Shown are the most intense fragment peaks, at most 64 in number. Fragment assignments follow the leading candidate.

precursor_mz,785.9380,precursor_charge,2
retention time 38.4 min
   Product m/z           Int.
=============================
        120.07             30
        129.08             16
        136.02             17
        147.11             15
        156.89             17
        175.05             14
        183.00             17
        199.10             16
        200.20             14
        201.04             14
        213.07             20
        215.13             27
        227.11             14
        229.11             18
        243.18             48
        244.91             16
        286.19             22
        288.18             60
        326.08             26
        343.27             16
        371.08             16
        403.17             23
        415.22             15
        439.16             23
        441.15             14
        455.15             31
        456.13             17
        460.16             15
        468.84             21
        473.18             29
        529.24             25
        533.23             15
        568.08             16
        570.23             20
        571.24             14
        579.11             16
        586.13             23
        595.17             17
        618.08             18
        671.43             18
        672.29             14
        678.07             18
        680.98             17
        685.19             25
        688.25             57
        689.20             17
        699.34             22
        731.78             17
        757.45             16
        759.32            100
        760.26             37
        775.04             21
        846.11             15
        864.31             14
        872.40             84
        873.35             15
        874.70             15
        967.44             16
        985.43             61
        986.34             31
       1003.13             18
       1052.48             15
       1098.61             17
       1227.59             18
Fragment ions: 175.05 y1; 213.07 b2-H2O; 288.18 y2; 326.08 b3-H2O; 403.17 y3; 455.15 b4-H2O; 473.18 b4; 586.13 b5; 688.25 y6; 689.20 y6 isotope; 699.34 b6; 759.32 y7; 760.26 y7 isotope; 872.40 y8; 873.35 y8 isotope; 967.44 y9-H2O; 985.43 y9; 986.34 y9 isotope; 1098.61 y10; 1227.59 y11
Possible identities:
* ETIELLIAAVDDLR, 0.99
Mods: none; Elemental formula: C69H119N17O24; Calculated monoisotopic mass: 1569.8614 Da; Explained intensity: 47%; Protein match: 5'-3' exoribonuclease 1 (pcm, E1JJR3); Taxon: Drosophila melanogaster; Residues whose order the peaks leave open: E1-I3, A9-D11

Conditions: Species listed for the study: Drosophila melanogaster and Homo sapiens. The enzyme used for digestion was trypsin. Source instrument: Orbitrap Fusion. Low-resolution MS/MS; allow 0.5 m/z on fragment masses.